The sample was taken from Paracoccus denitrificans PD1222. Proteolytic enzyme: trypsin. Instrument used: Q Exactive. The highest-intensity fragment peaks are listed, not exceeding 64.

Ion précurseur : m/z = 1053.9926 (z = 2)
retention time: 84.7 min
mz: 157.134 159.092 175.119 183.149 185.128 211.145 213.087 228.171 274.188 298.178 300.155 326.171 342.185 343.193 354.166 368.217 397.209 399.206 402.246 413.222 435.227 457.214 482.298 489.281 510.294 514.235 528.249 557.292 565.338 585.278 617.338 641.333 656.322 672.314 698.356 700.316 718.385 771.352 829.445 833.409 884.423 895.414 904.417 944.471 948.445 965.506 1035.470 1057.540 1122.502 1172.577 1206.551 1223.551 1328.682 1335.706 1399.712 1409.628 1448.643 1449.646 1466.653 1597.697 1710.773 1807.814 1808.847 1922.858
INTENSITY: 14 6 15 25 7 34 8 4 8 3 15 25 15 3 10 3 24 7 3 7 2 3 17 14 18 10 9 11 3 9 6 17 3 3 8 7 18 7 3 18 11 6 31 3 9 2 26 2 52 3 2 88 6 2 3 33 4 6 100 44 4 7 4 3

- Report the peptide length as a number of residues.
  Length: 19 residues.

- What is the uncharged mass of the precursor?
  Taking the proton mass 1.00728 off the m/z and then multiplying by 2 gives 2105.971 Da.

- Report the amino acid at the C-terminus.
  R, arginine.

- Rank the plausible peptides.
  AIDPLMGWTSSDDTQSQVR [secure, 99%]

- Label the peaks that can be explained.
  m/z 157.134: a2
m/z 159.092: imm W
m/z 175.119: y1
m/z 183.149: PL-CO internal
m/z 185.128: b2
m/z 211.145: PL internal
m/z 213.087: DP internal
m/z 274.188: y2
m/z 300.155: b3
m/z 326.171: IDP internal
m/z 342.185: PLM internal
m/z 397.209: b4
m/z 399.206: PLMG internal
m/z 402.246: y3
m/z 457.214: DPLM internal
m/z 482.298: a5
m/z 489.281: y4
m/z 510.294: b5
m/z 617.338: y5
m/z 641.333: b6
m/z 698.356: b7
m/z 718.385: y6
m/z 833.409: y7
m/z 895.414: y16-H2O^2
m/z 904.417: y16^2
m/z 948.445: y8
m/z 1035.470: y9
m/z 1122.502: y10
m/z 1223.551: y11
m/z 1409.628: y12
m/z 1448.643: y13-H2O
m/z 1449.646: y13-H2O iso1
m/z 1466.653: y13
m/z 1597.697: y14
m/z 1710.773: y15
m/z 1922.858: y17

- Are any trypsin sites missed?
  No missed cleavages.

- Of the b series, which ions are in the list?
  b2, b3, b4, b5, b6 and b7.

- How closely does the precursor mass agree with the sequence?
  +0.9 ppm, based on a calculated m/z of 1053.9917.

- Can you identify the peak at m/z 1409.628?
  m/z 1409.628 is identified as y12, representing the last 12 residues (WTSSDDTQSQVR), charge 1+.